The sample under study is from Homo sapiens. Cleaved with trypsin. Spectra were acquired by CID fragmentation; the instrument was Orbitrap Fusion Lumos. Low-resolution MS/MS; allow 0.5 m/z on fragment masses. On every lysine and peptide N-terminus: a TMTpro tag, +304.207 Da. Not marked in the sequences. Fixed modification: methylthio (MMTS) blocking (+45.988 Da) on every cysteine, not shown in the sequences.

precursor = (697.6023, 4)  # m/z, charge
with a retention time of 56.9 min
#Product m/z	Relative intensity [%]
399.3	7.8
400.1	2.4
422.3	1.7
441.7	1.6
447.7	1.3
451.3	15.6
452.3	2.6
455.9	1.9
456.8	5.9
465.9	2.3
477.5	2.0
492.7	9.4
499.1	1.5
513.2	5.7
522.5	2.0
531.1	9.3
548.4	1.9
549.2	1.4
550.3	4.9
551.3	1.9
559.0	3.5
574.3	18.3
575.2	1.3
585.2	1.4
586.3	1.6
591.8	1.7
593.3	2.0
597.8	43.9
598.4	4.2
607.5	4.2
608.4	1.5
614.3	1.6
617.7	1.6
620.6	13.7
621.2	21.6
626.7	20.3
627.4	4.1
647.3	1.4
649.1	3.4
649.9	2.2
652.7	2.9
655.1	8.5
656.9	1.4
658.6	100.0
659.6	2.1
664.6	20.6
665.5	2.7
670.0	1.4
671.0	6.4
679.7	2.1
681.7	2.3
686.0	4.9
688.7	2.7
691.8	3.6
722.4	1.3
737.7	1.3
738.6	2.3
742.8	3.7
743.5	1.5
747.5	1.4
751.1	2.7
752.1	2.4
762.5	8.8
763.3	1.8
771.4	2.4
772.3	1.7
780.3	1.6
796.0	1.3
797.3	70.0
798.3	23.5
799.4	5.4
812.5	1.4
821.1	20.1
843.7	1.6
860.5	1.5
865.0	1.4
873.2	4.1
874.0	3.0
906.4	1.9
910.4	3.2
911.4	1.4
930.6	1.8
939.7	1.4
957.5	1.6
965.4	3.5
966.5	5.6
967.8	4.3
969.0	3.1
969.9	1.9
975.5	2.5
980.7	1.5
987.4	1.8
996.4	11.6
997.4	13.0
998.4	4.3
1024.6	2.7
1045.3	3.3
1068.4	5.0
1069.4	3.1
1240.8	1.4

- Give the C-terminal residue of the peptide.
  It is arginine (R).

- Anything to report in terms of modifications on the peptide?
  Negative.

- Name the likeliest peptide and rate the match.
  HGSLGSSIKDEASLPDCSSSR 99%

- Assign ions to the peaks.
  797.3 y7+, 910.4 y8+, 997.4 y9+, 1068.4 y10+, 873.2 y13++, 531.1 b10+++, 574.3 b11+++, 597.8 b12+++, 626.7 b13+++, 996.4 b14++, 664.6 b14+++, 658.6 b14-H2O+++, 798.3 y7+ iso1, 911.4 y8+ iso1, 998.4 y9+ iso1, 1069.4 y10+ iso1

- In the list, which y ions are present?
  y7, y8, y9, y10 and y13.